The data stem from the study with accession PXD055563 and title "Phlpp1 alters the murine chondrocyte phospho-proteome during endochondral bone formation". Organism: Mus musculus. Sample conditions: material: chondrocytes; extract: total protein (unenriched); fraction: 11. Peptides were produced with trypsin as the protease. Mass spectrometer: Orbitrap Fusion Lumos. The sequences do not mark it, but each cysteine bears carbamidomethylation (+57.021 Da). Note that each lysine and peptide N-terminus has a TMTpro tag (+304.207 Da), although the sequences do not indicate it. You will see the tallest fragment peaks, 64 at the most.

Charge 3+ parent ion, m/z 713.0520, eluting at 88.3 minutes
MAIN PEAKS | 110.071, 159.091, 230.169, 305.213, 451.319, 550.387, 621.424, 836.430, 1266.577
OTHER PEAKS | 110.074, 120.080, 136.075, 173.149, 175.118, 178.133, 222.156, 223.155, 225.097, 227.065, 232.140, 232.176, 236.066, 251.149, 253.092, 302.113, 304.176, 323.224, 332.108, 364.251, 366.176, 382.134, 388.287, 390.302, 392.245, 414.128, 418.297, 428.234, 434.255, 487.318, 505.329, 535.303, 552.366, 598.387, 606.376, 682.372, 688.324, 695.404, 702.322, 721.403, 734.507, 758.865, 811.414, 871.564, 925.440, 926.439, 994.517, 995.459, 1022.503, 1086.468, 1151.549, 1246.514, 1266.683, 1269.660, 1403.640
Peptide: SLTN[+0.9840]DWEDHLAVK (confidence 0.99)
Monoisotopic mass: 2136.1348 Da; Mass error: -0.3 ppm; Bond coverage: 12 of 12; Organism: Mus musculus; Order taken from the database: none
Fragment matches:
mz,ion
451.32,y1
550.39,y2
621.42,y3
734.51,y4
871.56,y5
392.25,b1
505.33,b2
606.38,b3
721.40,b4
836.43,b5
1022.50,b6
1151.55,b7
1266.58,b8
1403.64,b9
702.32,b9(2+)
758.87,b10(2+)
487.32,b2-H2O
364.25,a1
994.52,a6
223.16,HL-CO internal
225.10,DH-CO internal
251.15,HL internal
253.09,DH internal
302.11,DW internal
332.11,TN[+0.9840]D internal
366.18,DHL internal
382.13,EDH internal
110.07,Imm-H
159.09,Imm-W
305.21,tag ion